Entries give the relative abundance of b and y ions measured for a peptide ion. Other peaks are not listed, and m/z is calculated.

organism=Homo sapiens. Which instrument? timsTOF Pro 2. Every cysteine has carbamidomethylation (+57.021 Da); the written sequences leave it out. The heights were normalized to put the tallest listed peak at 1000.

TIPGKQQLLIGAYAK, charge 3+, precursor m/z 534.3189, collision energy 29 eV
[215.14, 312] b2+
[249.16, 173] b5++
[377.22, 115] b7++
[381.21, 184] y3+
[452.25, 123] y4+
[509.27, 142] y5+
[575.35, 227] b11++
[616.87, 151] y11++
[622.36, 392] y6+
[625.37, 99] b6+
[645.38, 173] y12++
[693.91, 1000] y13++
[735.44, 255] y7+
[753.43, 118] b7+
[848.52, 156] y8+
[976.58, 123] y9+
[1104.64, 227] y10+

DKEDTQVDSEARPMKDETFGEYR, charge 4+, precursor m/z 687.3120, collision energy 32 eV
[244.13, 108] b2+
[336.16, 208] y5++
[338.18, 145] y2+
[373.17, 116] b3+
[408.69, 104] b7++
[467.22, 86] y3+
[488.20, 53] b4+
[524.25, 124] y4+
[589.25, 149] b5+
[671.31, 206] y5+
[686.81, 102] y11++
[687.81, 1000] b12++
[717.30, 147] b6+
[764.86, 75] y12++
[772.36, 138] y6+
[800.38, 96] y13++
[801.86, 112] b14++
[816.37, 55] b7+
[864.90, 79] y14++
[865.90, 57] b15++
[901.41, 112] y7+
[908.42, 100] y15++
[923.42, 112] b16++
[931.40, 98] b8+
[965.93, 291] y16++
[1015.47, 51] y17++
[1016.43, 55] y8+
[1079.50, 124] y18++
[1144.53, 39] y9+
[1205.03, 98] b21++

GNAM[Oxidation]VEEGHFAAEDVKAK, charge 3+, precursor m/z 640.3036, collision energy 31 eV
[346.24, 400] y3+
[390.14, 285] b4+
[445.31, 235] y4+
[489.21, 285] b5+
[489.77, 345] y9++
[544.73, 355] b10++
[560.34, 185] y5+
[586.81, 735] y11++
[615.76, 140] b12++
[651.33, 460] y12++
[689.38, 480] y6+
[715.85, 595] y13++
[760.42, 250] y7+
[765.38, 1000] y14++
[831.46, 285] y8+
[838.90, 760] y15++
[874.42, 495] y16++
[886.90, 360] b17++
[931.44, 305] y17++
[978.53, 545] y9+
[1115.58, 210] y10+
[1172.61, 105] y11+

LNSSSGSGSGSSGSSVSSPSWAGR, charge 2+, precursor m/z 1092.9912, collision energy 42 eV
[232.14, 1000] y2+
[489.23, 657] b5+
[489.26, 571] y4+
[673.34, 557] y6+
[690.31, 514] b8+
[760.37, 500] y7+
[777.34, 157] b9+
[834.36, 886] b10+
[847.41, 200] y8+
[946.47, 872] y9+
[1008.42, 157] b12+
[1033.51, 314] y10+
[1120.54, 414] y11+
[1152.48, 300] b14+
[1177.56, 714] y12+
[1338.58, 143] b16+
[1425.61, 157] b17+
[1512.64, 557] b18+

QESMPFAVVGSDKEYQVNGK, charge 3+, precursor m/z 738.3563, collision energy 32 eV
[345.14, 202] b3+
[612.80, 798] y11++
[662.33, 412] y12++
[711.86, 114] y13++
[747.38, 465] y14++
[837.41, 263] y7+
[869.44, 860] y16++
[948.45, 1000] b17++
[978.48, 658] y18++
[1005.47, 474] b18++
[1043.00, 342] y19++
[1224.59, 456] y11+

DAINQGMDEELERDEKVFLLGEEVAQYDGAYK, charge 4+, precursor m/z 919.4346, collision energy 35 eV
[438.23, 462] y4+
[458.21, 957] y8++
[553.26, 613] y5+
[599.28, 409] b6+
[716.33, 1000] y6+
[844.38, 591] y7+
[915.42, 667] y8+
[1014.49, 108] y9+
[1060.48, 538] b18++
[1329.60, 419] y12+
[1331.12, 624] b23++
[1380.66, 237] b24++
[1416.17, 118] b25++

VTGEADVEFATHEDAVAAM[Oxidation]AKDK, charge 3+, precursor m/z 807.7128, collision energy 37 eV
[201.12, 425] b2+
[387.19, 396] b4+
[390.23, 463] y3+
[458.22, 336] b5+
[573.25, 492] b6+
[608.31, 149] y5+
[672.32, 702] b7+
[679.34, 627] y6+
[701.84, 672] y13++
[737.35, 261] y14++
[750.38, 425] y7+
[786.84, 433] b15++
[801.36, 299] b8+
[810.89, 179] y15++
[836.38, 216] b16++
[849.45, 410] y8+
[871.90, 515] b17++
[875.41, 754] y16++
[920.49, 306] y9+
[924.94, 575] y17++
[948.43, 172] b9+
[980.93, 537] b19++
[982.46, 589] y18++
[1016.45, 492] b20++
[1017.98, 1000] y19++
[1019.47, 403] b10+
[1035.51, 82] y10+
[1082.50, 351] y20++
[1111.01, 754] y21++
[1161.53, 75] y22++
[1301.62, 75] y12+